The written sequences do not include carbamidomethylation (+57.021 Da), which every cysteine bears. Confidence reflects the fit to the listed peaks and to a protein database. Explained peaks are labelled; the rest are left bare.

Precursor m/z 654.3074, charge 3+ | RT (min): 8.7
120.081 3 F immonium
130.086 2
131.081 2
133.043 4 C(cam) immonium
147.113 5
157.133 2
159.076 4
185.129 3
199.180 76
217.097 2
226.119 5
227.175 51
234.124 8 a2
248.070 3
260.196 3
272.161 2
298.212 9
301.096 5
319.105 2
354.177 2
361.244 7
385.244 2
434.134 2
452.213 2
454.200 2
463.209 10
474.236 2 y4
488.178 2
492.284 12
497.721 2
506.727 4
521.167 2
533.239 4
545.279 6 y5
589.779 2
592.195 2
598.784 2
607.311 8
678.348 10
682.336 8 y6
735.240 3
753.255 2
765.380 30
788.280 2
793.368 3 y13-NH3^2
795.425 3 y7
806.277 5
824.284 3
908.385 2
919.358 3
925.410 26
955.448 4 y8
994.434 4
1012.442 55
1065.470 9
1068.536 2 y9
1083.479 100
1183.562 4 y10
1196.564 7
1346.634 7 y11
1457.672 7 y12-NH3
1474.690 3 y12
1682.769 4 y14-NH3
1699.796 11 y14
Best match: NFPQQYDLCIHAQNGR 90%
PTMs: only the fixed ones
Chemical formula: C84H125N27O26S
Intensity explained: 14%
Backbone bonds with an ion: 10 of 15
Order taken from the database: N1-F2, P3-Q4, Q13-R16

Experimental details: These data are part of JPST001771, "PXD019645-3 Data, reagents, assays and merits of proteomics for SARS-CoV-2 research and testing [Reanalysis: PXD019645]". The study provides deep proteomes of cell line models used in SARS-CoV-2 research (Calu-3, Caco-2, ACE2-transfected A549, Vero E6) and follows proteome changes upon SARS-CoV-2 infection of Vero E6 cells. It also builds spectral libraries for DIA and PRM assays of viral proteins. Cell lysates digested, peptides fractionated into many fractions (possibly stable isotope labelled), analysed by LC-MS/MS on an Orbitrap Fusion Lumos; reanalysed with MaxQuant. Digestion enzyme: trypsin. Mass spectrometer used: Orbitrap Fusion Lumos.